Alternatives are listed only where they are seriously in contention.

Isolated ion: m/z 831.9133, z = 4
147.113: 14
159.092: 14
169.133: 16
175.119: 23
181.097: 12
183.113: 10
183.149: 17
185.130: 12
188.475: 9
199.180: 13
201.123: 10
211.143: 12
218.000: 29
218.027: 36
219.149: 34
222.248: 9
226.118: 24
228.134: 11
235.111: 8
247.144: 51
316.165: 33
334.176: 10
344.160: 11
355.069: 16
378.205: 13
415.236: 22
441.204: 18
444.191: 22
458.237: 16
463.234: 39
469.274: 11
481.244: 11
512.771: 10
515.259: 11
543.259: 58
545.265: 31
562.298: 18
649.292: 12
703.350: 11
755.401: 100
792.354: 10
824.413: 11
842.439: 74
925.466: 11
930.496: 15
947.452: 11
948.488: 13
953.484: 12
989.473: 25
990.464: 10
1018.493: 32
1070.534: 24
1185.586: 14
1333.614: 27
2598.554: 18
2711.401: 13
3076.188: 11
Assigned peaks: y1 +R = 175.12, y3²⁺ +GE = 181.10, y4 +P = 458.24, y5 +S = 545.27, y7 +PL = 755.40, y7²⁺ = 378.21, y8 +S = 842.44, y9 +M[Oxidation] = 989.47, y11 +PV = 1185.59, b2 +FV = 247.14, b4 +FS = 481.24, b21²⁺ = 1070.53, y3-NH3 = 344.16, y4-NH3 = 441.20, y8-H2O = 824.41, b4-H2O = 463.23, b5-H2O = 562.30, a2 = 219.15, LS-H2O internal = 183.11, PL-CO internal = 183.15, LS internal = 201.12, PL internal = 211.14, PQ internal = 226.12, AVG internal = 228.13, VFS-H2O internal = 316.17, VFS internal = 334.18, PQM[Oxidation]A internal = 444.19, PQM[Oxidation]AV internal = 543.26, PEGDLH internal = 649.29
Call: FVFSVPQM[Oxidation]AVPEGDLHAAVGAPVM[Oxidation]SPLSPGER
Posterior probability: 85%
Runners-up: nothing close
Modifications: oxidation on M8 and oxidation on M24
Elemental formula: C148H230N38O45S2
Calculated monoisotopic mass: 3323.6319 Da
Mass error: -2.3 ppm
Intensity explained: 64%
Backbone bonds with an ion: 10 of 31
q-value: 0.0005
Source protein: Protein AHNAK2 (AHNAK2, Q8IVF2)
Protein positions: 4870-4901
Taxon: Homo sapiens
Precursor neutral mass: 3323.624 Da

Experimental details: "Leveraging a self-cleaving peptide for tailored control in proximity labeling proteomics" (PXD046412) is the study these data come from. Organism(s): Homo sapiens. Recorded for this sample: material: cells; extract: streptavidin pull-down of biotinylated proteins. Protein digestion was performed with trypsin. Analysis was carried out on Q Exactive HF. Charge deconvolution was applied to those fragments whose charge was readable.